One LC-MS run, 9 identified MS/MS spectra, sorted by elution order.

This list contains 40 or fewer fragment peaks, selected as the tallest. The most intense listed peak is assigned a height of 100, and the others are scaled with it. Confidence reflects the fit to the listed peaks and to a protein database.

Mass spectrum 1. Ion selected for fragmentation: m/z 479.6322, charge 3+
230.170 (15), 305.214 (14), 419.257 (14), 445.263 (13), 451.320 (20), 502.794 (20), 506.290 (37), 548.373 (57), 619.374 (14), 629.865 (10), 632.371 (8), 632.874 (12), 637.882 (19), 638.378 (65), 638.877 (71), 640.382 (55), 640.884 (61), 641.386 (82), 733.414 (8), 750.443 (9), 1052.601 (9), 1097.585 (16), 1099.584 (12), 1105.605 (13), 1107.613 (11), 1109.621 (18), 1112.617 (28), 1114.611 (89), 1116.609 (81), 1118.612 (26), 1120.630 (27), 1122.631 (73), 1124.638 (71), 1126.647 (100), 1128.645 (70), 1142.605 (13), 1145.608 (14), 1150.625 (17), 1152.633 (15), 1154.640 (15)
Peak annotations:
| m/z | ion |
|---|---|
| 548.37 | y2 |
| 506.29 | b2 |
| 451.32 | y1 |
| 419.26 | b1 |
| 305.21 | intact tag |
| 619.37 | b3 |
| 445.26 | b5^2+ |
| 733.41 | b4 |
Sequence: (+304.21)-NSINRPK(+304.21)
How sure: 90%

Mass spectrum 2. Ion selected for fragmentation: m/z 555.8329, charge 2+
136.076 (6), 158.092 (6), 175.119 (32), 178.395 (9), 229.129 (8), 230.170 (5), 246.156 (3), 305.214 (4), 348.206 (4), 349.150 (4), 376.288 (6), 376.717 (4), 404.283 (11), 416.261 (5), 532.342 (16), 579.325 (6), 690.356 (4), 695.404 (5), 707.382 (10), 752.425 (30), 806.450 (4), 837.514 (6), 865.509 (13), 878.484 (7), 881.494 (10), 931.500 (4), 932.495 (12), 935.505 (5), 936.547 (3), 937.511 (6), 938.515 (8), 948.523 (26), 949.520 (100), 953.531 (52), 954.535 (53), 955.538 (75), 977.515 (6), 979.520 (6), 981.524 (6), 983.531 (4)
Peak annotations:
| m/z | ion |
|---|---|
| 175.12 | y1 |
| 752.43 | b4 |
| 532.34 | b2 |
| 865.51 | b5 |
| 404.28 | b1 |
| 707.38 | y6 |
| 229.13 | y2-17 |
| 376.29 | a1 |
| 136.08 | imm. Y |
| 579.33 | y5 |
| 158.09 | y1-17 |
| 837.51 | a5 |
| 695.40 | b3 |
| 416.26 | y4 |
| 690.36 | y6-17 |
| 305.21 | intact tag |
| 349.15 | int(QYG) |
| 936.55 | b6 |
| 246.16 | y2 |
Sequence: (+304.21)-VQYGLAR
How sure: 99%

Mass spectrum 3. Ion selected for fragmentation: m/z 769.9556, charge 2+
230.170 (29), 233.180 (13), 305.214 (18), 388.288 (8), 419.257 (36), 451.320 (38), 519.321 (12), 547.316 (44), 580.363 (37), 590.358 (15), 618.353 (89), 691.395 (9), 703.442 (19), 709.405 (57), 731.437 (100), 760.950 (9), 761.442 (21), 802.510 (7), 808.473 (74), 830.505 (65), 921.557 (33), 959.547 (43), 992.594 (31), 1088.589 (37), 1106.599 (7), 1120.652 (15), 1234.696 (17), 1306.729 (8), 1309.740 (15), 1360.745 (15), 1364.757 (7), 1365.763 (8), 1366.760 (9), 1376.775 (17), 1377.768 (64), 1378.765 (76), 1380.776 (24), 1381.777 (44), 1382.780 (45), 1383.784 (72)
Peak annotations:
| m/z | ion |
|---|---|
| 731.44 | b4 |
| 618.35 | b3 |
| 808.47 | y4 |
| 830.51 | b5 |
| 709.41 | y3 |
| 547.32 | b2 |
| 959.55 | b6 |
| 451.32 | y1 |
| 580.36 | y2 |
| 1088.59 | b7 |
| 419.26 | b1 |
| 921.56 | y5 |
| 992.59 | y6 |
| 761.44 | prec-17^2+ |
| 703.44 | a4 |
| 305.21 | intact tag |
| 590.36 | a3 |
| 1120.65 | y7 |
| 519.32 | a2 |
| 760.95 | prec-18^2+ |
| 691.40 | y3-18 |
| 802.51 | a5 |
Sequence: (+304.21)-NQAIVEEK(+304.21)
How sure: 99%

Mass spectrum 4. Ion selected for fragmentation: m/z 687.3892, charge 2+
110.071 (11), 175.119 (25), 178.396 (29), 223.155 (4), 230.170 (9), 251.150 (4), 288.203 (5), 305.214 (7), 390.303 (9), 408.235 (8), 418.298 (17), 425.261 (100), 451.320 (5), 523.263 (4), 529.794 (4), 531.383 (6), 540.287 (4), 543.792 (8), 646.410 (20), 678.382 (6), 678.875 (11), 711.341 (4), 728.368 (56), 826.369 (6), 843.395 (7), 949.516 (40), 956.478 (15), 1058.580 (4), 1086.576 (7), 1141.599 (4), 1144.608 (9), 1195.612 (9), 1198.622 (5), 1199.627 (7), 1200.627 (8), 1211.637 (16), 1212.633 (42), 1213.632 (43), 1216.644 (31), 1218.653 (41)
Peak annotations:
| m/z | ion |
|---|---|
| 425.26 | y3 |
| 728.37 | y6 |
| 949.52 | b6 |
| 175.12 | y1 |
| 646.41 | b3 |
| 418.30 | b1 |
| 956.48 | y8 |
| 110.07 | imm. H |
| 678.88 | prec-17^2+ |
| 390.30 | a1 |
| 408.24 | y3-17 |
| 543.79 | b7^2+ |
| 1086.58 | b7 |
| 305.21 | intact tag |
| 843.40 | y7 |
| 531.38 | b2 |
| 678.38 | prec-18^2+ |
| 826.37 | y7-17 |
| 288.20 | y2 |
| 251.15 | int(HI) |
| 540.29 | y4 |
| 523.26 | y4-17 |
| 1058.58 | a7 |
| 223.16 | int(HI-28) |
| 711.34 | y6-17 |
Sequence: (+304.21)-IIDSTDHIR
How sure: 99%

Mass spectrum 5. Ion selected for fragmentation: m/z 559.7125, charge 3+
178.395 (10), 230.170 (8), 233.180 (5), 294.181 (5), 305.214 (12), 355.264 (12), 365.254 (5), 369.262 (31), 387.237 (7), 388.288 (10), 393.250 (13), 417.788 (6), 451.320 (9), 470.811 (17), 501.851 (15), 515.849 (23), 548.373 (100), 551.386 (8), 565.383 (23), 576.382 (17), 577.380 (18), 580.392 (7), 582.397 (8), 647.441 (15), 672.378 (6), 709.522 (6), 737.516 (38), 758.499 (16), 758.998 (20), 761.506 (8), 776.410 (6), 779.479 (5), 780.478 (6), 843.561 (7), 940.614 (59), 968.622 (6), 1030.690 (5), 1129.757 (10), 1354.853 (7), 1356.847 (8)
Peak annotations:
| m/z | ion |
|---|---|
| 548.37 | y2 |
| 940.61 | y6 |
| 737.52 | b1 |
| 369.26 | b1^2+ |
| 565.38 | b5^2+ |
| 515.85 | b4^2+ |
| 470.81 | y6^2+ |
| 647.44 | y3 |
| 393.25 | int(PPVV) |
| 305.21 | intact tag |
| 1129.76 | b5 |
| 451.32 | y1 |
| 843.56 | y5 |
| 709.52 | a1 |
| 417.79 | b2^2+ |
| 1030.69 | b4 |
| 294.18 | int(PPV) |
Sequence: (+304.21)-K(+304.21)PPVVPK(+304.21)
How sure: 99%

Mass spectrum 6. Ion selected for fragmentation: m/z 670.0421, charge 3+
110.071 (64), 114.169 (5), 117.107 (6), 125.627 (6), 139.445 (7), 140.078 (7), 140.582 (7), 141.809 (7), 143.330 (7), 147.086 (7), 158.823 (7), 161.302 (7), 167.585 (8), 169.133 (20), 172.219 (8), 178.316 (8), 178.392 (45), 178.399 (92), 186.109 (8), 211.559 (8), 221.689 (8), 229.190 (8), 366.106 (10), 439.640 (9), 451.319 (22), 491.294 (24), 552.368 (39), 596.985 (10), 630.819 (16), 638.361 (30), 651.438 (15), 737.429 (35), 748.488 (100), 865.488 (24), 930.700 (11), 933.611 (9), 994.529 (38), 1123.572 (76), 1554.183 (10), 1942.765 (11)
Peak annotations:
| m/z | ion |
|---|---|
| 748.49 | y4 |
| 1123.57 | b6 |
| 110.07 | imm. H |
| 552.37 | y2 |
| 994.53 | b5 |
| 737.43 | b3 |
| 638.36 | b2 |
| 491.29 | b1 |
| 865.49 | b4 |
| 451.32 | y1 |
| 630.82 | b7^2+ |
| 651.44 | y3 |
Sequence: (+304.21)-WFVQEEHPVTK(+304.21)
How sure: 99%

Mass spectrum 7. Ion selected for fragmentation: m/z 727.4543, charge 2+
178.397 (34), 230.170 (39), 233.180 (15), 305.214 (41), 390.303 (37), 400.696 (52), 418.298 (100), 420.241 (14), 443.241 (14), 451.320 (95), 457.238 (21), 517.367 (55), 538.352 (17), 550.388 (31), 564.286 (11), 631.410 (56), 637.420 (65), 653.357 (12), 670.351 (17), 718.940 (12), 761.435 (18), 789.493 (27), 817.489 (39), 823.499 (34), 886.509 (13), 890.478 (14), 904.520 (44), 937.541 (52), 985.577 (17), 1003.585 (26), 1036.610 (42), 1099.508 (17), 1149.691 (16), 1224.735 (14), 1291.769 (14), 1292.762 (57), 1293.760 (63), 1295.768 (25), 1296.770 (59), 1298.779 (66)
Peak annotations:
| m/z | ion |
|---|---|
| 418.30 | b1 |
| 451.32 | y1 |
| 637.42 | y3 |
| 631.41 | b3 |
| 517.37 | b2 |
| 937.54 | y5 |
| 904.52 | b5 |
| 1036.61 | y6 |
| 305.21 | intact tag |
| 817.49 | b4 |
| 390.30 | a1 |
| 823.50 | y4 |
| 550.39 | y2 |
| 789.49 | a4 |
| 1003.59 | b6 |
| 985.58 | b6-18 |
| 886.51 | b5-18 |
| 718.94 | prec-17^2+ |
Sequence: (+304.21)-LVNWSVK(+304.21)
How sure: 99%

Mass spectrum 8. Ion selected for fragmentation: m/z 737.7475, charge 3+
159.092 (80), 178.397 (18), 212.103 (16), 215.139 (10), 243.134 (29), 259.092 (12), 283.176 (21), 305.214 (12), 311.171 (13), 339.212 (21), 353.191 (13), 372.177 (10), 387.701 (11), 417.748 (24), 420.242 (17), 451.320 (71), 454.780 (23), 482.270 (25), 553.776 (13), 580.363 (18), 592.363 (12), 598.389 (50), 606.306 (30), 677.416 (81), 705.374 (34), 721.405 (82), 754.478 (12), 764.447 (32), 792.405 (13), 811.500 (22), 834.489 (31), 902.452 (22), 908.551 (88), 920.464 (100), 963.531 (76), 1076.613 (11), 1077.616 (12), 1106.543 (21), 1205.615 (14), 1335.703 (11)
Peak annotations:
| m/z | ion |
|---|---|
| 721.41 | b4 |
| 677.42 | y3 |
| 963.53 | b6 |
| 451.32 | y1 |
| 764.45 | y4 |
| 834.49 | b5 |
| 339.21 | y3^2+ |
| 580.36 | y2 |
| 592.36 | b3 |
| 305.21 | intact tag |
| 1077.62 | b7 M+1 |
| 1076.61 | b7 |
| 372.18 | int(EIE) |
Sequence: (+304.21)-SSLEIELEELSPEK(+304.21)
How sure: 99%

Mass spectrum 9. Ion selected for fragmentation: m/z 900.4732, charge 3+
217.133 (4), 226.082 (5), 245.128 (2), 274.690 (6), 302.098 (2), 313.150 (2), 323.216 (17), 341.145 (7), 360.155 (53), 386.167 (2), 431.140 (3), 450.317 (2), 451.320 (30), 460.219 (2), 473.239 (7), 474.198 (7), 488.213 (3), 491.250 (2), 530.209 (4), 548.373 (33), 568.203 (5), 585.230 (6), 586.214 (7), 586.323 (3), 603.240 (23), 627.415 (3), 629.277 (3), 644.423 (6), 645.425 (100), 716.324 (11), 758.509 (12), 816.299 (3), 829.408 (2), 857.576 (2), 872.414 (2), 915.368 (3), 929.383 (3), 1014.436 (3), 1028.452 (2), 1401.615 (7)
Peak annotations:
| m/z | ion |
|---|---|
| 645.43 | y3 |
| 360.16 | int(PFD) |
| 548.37 | y2 |
| 451.32 | y1 |
| 603.24 | b5 |
| 323.22 | y3^2+ |
| 758.51 | y4 |
| 716.32 | b6 |
| 341.15 | b3 |
| 473.24 | int(PFDL) |
| 586.21 | b5-17 |
| 474.20 | int(NPFD) |
| 585.23 | b5-18 |
| 274.69 | y2^2+ |
| 226.08 | b2-18 |
| 217.13 | int(PF-28) |
| 586.32 | int(PFDLL) |
| 431.14 | int(EDAD) |
| 627.42 | y3-18 |
| 488.21 | b4 |
| 302.10 | int(DAD) |
| 829.41 | b7 |
| 857.58 | y5 |
| 386.17 | int(GNDV) |
| 313.15 | a3 |
| 245.13 | int(PF) |
| 460.22 | a4 |
Sequence: (+42.01)-SNPFDLLGNDVEDADVVVLPPK(+304.21)
How sure: 90%

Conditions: The sample originates from Saccharomyces cerevisiae. The study profiles proteome and phosphoproteome changes during S-phase progression and mitotic arrest in budding yeast. Triplicate cultures were synchronized in G1 with alpha factor and released into fresh medium (harvested at 30 and 40 min, early and late S-phase) or into nocodazole (harvested at 90 min, mitotic arrest). Samples were multiplexed with TMT isobaric tags. Experimental condition: strain: W303; material: cells; genotype: wild type; medium: YEPD (yeast extract, peptone, glucose); method: TMT isobaric labelling. The protease here was trypsin. Fragmented by HCD.